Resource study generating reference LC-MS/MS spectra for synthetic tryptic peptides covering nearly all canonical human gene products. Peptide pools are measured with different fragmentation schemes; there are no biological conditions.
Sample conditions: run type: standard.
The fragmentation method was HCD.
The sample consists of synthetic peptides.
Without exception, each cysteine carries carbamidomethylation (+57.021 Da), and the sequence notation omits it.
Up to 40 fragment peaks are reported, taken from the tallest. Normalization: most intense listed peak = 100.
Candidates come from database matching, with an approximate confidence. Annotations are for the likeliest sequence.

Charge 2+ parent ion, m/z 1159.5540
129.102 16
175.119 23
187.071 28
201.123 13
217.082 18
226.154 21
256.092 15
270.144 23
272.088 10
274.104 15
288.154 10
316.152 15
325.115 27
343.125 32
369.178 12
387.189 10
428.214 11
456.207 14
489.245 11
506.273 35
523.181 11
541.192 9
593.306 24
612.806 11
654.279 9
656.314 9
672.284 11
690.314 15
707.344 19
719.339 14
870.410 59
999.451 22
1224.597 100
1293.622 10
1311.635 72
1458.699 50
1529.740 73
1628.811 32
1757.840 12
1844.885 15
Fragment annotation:
175.119,y1
506.273,y4
593.306,y5
707.344,y6
870.410,y7
999.451,y8
1224.597,y10
612.806,y10(2+)
1311.635,y11
656.314,y11(2+)
1458.699,y12
1529.740,y13
1628.811,y14
1757.840,y15
1844.885,y16
187.071,b2
274.104,b3
489.245,y4-NH3
690.314,y6-NH3
1293.622,y11-H2O
256.092,b3-H2O
343.125,b4-H2O
456.207,b5-H2O
672.284,b7-H2O
201.123,SL internal
217.082,SE internal
226.154,PK internal
270.144,SSL-H2O internal
288.154,SSL internal
316.152,SEV internal
387.189,SEVA internal
719.339,PKEYNS internal
Potential peptides:
1. ADSSLSEVAFSPKEYNSPSFR - 0.99
PTMs: none; Error: +3.1 ppm; Share of listed intensity explained: 89%; Bonds covered: 15 of 20; Observed mass: 2317.093 Da